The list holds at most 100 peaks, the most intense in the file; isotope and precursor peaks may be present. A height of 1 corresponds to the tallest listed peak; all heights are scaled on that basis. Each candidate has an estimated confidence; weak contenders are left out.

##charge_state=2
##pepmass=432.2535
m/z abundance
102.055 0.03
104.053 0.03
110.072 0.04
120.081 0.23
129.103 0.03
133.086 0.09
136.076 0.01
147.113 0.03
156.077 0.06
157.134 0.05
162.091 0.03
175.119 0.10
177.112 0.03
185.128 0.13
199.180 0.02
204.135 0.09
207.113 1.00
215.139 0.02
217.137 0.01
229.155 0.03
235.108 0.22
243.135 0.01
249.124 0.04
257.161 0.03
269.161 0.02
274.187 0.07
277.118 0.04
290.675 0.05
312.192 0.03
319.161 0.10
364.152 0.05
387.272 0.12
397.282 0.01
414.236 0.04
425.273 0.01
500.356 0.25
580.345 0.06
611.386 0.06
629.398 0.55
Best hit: SFELLVR
Certainty: highly likely, 95%
Lower-ranked matches: none
Formula: C40H66N10O11
Theoretical neutral mass: 862.4913 Da
Error: +1.4 ppm
Backbone bonds with an ion: 5 of 6
Neutral mass: 862.492 Da
Peak labels:
207.113 a2
629.398 y5
500.356 y4
120.081 immonium F
235.108 b2
387.272 y3
175.119 y1
274.187 y2
611.386 y5-H2O
364.152 b3
249.124 int(FE-CO)
277.118 int(FE)
102.055 immonium E
257.161 y2-NH3
215.139 int(EL-CO)
243.135 int(EL)

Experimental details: This sample is of Mus musculus origin. Sample conditions: material: brain. Proteins were digested with trypsin. The instrument was Q Exactive.